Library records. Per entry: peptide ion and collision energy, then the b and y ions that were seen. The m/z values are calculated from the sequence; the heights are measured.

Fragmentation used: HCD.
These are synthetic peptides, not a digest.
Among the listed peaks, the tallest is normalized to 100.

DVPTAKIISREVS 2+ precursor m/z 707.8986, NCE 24
106.05|1 y1
215.10|3 b2
312.16|1 b3
413.20|1 b4
484.24|2 b5
490.26|1 y4
501.80|1 y9^2
541.32|2 b10^2
552.32|1 y10^2
577.29|5 y5
600.85|100 y11^2
605.84|5 b11^2
612.34|1 b6
650.39|28 y12^2
655.38|21 b12^2
690.38|9 y6
725.42|3 b7
803.46|9 y7
838.50|2 b8
931.56|6 y8
1002.59|2 y9
1103.64|2 y10
1200.69|5 y11

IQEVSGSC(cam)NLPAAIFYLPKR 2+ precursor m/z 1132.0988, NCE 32
175.12|15 y1
242.15|43 b2
371.19|59 b3
400.27|63 y3
470.26|9 b4
513.35|19 y4
676.41|11 y5
701.35|7 b7
823.48|38 y6
936.57|11 y7
1007.60|8 y8
1088.50|10 b10
1175.69|100 y10
1402.82|6 y12
1562.85|6 y13
1793.94|10 y16

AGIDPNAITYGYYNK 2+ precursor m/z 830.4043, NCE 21
129.07|2 b2
147.11|4 y1
242.15|15 b3
261.16|9 y2
357.18|74 b4
424.22|15 y3
454.23|3 b5
511.25|4 y8^2
568.27|6 b6
587.28|6 y4
639.31|21 b7
644.30|20 y5
652.32|100 y11^2
709.83|39 y12^2
752.39|28 b8
766.38|5 y13^2
794.89|5 y14^2
807.37|20 y6
853.44|8 b9
908.41|53 y7
1016.50|6 b10
1021.50|28 y8
1073.53|4 b11
1092.54|11 y9
1206.58|8 y10
1236.59|6 b12
1303.63|80 y11
1399.65|4 b13
1418.66|23 y12
1513.70|1 b14

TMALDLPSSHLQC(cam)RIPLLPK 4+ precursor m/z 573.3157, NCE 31
147.11|5 y1
233.10|49 b2
244.17|44 y2
304.13|20 b3
357.25|5 y3
458.94|1 y11^3
470.33|1 y4
487.95|1 y12^3
498.80|1 y8^2
516.96|1 y13^3
532.24|2 b5
549.31|53 y14^3
562.83|2 y9^2
587.01|26 y15^3
619.38|3 y10^2
625.35|10 y16^3
645.34|8 b17^3
663.04|12 y17^3
686.72|18 y18^3
687.91|8 y11^2
730.40|2 y19^3
731.42|5 y12^2
774.94|10 y13^2
823.46|100 y14^2
880.01|10 y15^2
937.52|23 y16^2
994.06|2 y17^2
1029.58|1 y18^2
1124.66|1 y9

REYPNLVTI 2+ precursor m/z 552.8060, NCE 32
132.10|21 y1
233.15|72 y2
273.64|3 b4^2
286.15|2 b2
330.66|9 b5^2
332.22|1 y3
387.20|8 b6^2
449.21|15 b3
487.26|16 b8^2
660.31|78 b5
773.39|100 b6
872.46|69 b7
973.51|10 b8

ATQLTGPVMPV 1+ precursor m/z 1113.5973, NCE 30
215.14|100 y2
301.15|36 b3
346.18|54 y3
414.23|27 b4
515.28|54 b5
542.30|35 y5
768.43|48 b8
899.47|39 b9

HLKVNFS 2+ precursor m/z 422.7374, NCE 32
106.05|14 y1
251.15|100 b2
253.12|38 y2
296.68|11 b5^2
367.16|3 y3
370.22|16 b6^2
379.25|12 b3
478.31|22 b4
592.36|26 b5
594.32|16 y5
707.41|12 y6

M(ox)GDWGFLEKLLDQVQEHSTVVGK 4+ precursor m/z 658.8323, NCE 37
147.11|36 y1
204.13|100 y2
205.06|39 b2
243.14|4 y7^3
303.20|51 y3
320.09|35 b3
364.21|12 y7^2
402.27|13 y4
492.76|4 y9^2
503.32|14 y5
542.29|10 y10^2
560.98|8 y15^3
563.19|6 b5
590.35|36 y6
606.32|9 y11^2
663.84|19 y12^2
709.72|10 y19^3
710.26|7 b6
720.38|30 y13^2
727.41|33 y7
776.92|14 y14^2
840.97|14 y15^2
856.45|23 y8
984.51|27 y9
1083.58|16 y10
1211.64|8 y11
1326.66|8 y12
1439.75|6 y13

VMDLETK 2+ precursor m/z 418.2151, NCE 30
147.11|7 y1
231.12|9 b2
248.16|49 y2
346.14|5 b3
368.68|1 y6^2
377.20|10 y3
490.29|25 y4
605.31|100 y5
736.35|91 y6

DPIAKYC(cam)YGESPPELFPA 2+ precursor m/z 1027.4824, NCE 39
187.11|100 y2
213.09|11 b2
326.17|20 b3
334.18|10 y3
397.21|19 b4
525.30|4 b5
599.27|1 b10^2
688.37|8 b6
770.41|5 y7
848.40|3 b7
1011.46|2 b8
1068.48|1 b9
1197.52|1 b10
1284.56|2 b11

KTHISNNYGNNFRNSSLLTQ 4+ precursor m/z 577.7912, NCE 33
147.08|100 y1
230.15|2 b2
248.12|45 y2
284.17|1 b5^2
339.17|1 b9^3
341.19|1 b6^2
361.21|1 y3
367.21|4 b3
398.21|6 b7^2
415.20|3 b11^3
479.74|5 b8^2
508.25|2 b9^2
565.27|1 b10^2
583.28|3 b15^3
795.41|5 b7
874.42|3 b15^2
917.93|14 b16^2
974.47|15 b17^2
1031.02|3 b18^2

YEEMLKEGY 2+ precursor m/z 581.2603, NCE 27
182.08|17 y1
239.10|10 y2
293.11|89 b2
368.15|3 y3
370.69|2 y6^2
422.16|32 b3
490.72|2 b8^2
496.24|53 y4
499.73|1 y8^2
553.20|6 b4
609.32|42 y5
666.28|2 b5
740.36|39 y6
869.41|100 y7
923.42|4 b7
980.44|16 b8
998.45|29 y8

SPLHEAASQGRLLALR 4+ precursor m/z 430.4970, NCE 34
175.12|45 y1
185.09|7 b2
282.64|9 b5^2
288.20|5 y2
359.24|13 y3
399.77|29 y7^2
435.24|7 b4
463.80|28 y8^2
472.32|6 y4
474.60|79 y13^3
477.93|3 b14^3
507.31|100 y9^2
512.30|18 y14^3
515.62|10 b15^3
542.83|62 y10^2
544.65|10 y15^3
564.28|5 b5
578.35|78 y11^2
585.41|11 y5
624.33|4 b12^2
635.31|7 b6
642.87|91 y12^2
711.40|31 y13^2
716.39|4 b14^2
767.94|5 y14^2

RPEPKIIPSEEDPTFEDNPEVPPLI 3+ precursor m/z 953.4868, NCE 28
132.10|1 y1
245.19|2 y2
254.16|4 b2
342.24|11 y3
383.20|4 b3
439.29|100 y4
538.36|1 y5
608.35|1 b5
638.85|1 b11^2
696.36|2 b12^2
721.44|2 b6
795.41|2 b14^2
834.52|7 b7
868.95|1 b15^2
933.47|2 b16^2
990.98|3 b17^2
1048.00|6 b18^2
1096.53|2 b19^2
1122.57|1 y10
1161.05|6 b20^2
1210.58|4 b21^2
1276.69|1 b11
1391.72|4 b12